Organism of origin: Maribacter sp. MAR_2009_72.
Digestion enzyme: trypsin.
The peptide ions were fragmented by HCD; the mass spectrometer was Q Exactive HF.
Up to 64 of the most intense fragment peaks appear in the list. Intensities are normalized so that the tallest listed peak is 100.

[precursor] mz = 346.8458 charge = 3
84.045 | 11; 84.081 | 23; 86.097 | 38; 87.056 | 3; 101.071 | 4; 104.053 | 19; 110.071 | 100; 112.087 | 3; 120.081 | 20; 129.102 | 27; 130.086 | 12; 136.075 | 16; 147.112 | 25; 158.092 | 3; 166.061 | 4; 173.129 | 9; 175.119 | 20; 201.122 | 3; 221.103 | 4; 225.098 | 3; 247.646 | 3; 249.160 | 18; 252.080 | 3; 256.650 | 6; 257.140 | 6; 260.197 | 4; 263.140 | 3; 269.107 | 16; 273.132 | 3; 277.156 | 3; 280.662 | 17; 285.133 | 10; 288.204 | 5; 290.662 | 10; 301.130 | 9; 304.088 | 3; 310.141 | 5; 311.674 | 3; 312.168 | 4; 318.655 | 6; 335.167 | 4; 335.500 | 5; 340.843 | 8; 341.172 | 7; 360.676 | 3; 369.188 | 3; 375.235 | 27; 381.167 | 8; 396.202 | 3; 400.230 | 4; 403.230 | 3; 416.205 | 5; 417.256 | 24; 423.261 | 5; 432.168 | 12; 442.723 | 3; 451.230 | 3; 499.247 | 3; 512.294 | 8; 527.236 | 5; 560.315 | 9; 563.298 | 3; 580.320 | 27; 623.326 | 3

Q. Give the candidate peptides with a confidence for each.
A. HFNQHSLR
Reliability: high, 99%

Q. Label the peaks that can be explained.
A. 110.07 -> imm(H), 86.10 -> imm(L/I), 375.24 -> y(3), 120.08 -> imm(F), 175.12 -> y(1), 84.05 -> imm(Q-NH3), 285.13 -> b(2), 173.13 -> internal SL-CO, 381.17 -> b(3)-H2O, 512.29 -> y(4), 340.84 -> prec-H2O+++, 341.17 -> prec-NH3+++, 257.14 -> a(2), 256.65 -> y(4)++, 288.20 -> y(2), 527.24 -> b(4), 101.07 -> imm(Q), 312.17 -> y(5)-NH3++, 247.65 -> y(4)-H2O++, 225.10 -> internal HS, 369.19 -> y(6)-NH3++, 442.72 -> y(7)-NH3++, 311.67 -> y(5)-H2O++, 158.09 -> y(1)-NH3, 201.12 -> internal SL, 112.09 -> imm(R-NH3), 623.33 -> y(5)-NH3, 451.23 -> y(7)++, 87.06 -> imm(N)

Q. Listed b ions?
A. b2 and b4.

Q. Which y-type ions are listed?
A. y1, y2, y3, y4 and y7.

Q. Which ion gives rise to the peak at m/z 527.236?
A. That peak, m/z 527.236, is b(4): the first 4 residues (HFNQ), charge 1+.

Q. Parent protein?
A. site-specific DNA-methyltransferase (adenine-specific) (V1I91_02495, A0ABU7IQ28, Maribacter cobaltidurans), residues 134 to 141.